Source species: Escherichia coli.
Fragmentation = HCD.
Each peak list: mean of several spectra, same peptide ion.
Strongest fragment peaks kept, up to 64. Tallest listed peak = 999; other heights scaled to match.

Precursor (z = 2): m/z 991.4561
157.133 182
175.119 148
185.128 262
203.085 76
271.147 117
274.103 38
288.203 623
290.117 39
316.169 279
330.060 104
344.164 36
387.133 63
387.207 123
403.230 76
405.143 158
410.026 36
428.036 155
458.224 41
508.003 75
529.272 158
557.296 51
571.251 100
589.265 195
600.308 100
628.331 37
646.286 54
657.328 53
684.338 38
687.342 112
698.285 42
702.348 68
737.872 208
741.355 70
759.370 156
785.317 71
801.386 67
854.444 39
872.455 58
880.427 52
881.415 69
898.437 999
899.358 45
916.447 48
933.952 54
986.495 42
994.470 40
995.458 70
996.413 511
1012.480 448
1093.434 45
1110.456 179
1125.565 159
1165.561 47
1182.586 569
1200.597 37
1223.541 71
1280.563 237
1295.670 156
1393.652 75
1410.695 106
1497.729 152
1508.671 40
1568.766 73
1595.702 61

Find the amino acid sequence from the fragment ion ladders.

Precursor m/z 991.4561 at 2+ works out to 1980.898 Da neutral mass.

We read the y series from the C-terminus, starting from water plus a proton (19.018):
y1 175.119: +156.101 = R
y2 288.203: +113.084 = L/I
y3 403.230: +115.027 = D
y? 698.285: +295.055 = a gap, left open
y? 785.317: +87.032 = S
y? 899.358: +114.041 = N
y? 996.413: +97.055 = P
y? 1110.456: +114.043 = N
y? 1223.541: +113.085 = L/I
y? 1280.563: +57.022 = G
y? 1393.652: +113.089 = L/I
y? 1508.671: +115.019 = D
y? 1595.702: +87.031 = S
Delta mass, final y ion to intact peptide (MH+): 386.20 = a gap, left open

From the N-terminus, the b series, with one proton (1.007) as its origin:
b2 185.128: +184.121 = a gap, perhaps A + L/I
b3 316.169: +131.041 = M
b4 387.207: +71.038 = A
b6 589.265: +202.058 = a gap, perhaps A + M, or C + V, or D + S
b7 702.348: +113.083 = L/I
b8 759.370: +57.022 = G
b9 872.455: +113.085 = L/I
b10 986.495: +114.040 = N

From these steps alone: <184.121>MASDLGLNPNS<295.055>DLR. I and L are not distinguished.

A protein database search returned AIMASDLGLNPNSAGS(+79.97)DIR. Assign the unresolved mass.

AI weighs 184.121, for the gap of 184.121.
AGS(+79.97) weighs 295.057, for the gap of 295.055.
Peptide mass: 1980.898 Da (calculated).

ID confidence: secure
Fragment ions:
157.133  a2
175.119  y1
185.128  b2
203.085  internal-MA
274.103  internal-ASD
288.203  y2
290.117  internal-MAS
316.169  b3
387.207  b4
403.230  y3
405.143  internal-MASD
529.272  y5-H3PO4
571.251  b6-H2O
589.265  b6
600.308  y6-H3PO4
684.338  b7-H2O
687.342  y7-H3PO4
698.285  y6
702.348  b7
741.355  b8-H2O
759.370  b8
785.317  y7
801.386  y8-H3PO4
854.444  b9-H2O
872.455  b9
898.437  y9-H3PO4
899.358  y8
986.495  b10
996.413  y9
1012.480  y10-H3PO4
1093.434  y10-NH3
1110.456  y10
1125.565  y11-H3PO4
1182.586  y12-H3PO4
1223.541  y11
1280.563  y12
1295.670  y13-H3PO4
1393.652  y13
1410.695  y14-H3PO4
1497.729  y15-H3PO4
1508.671  y14
1568.766  y16-H3PO4
1595.702  y15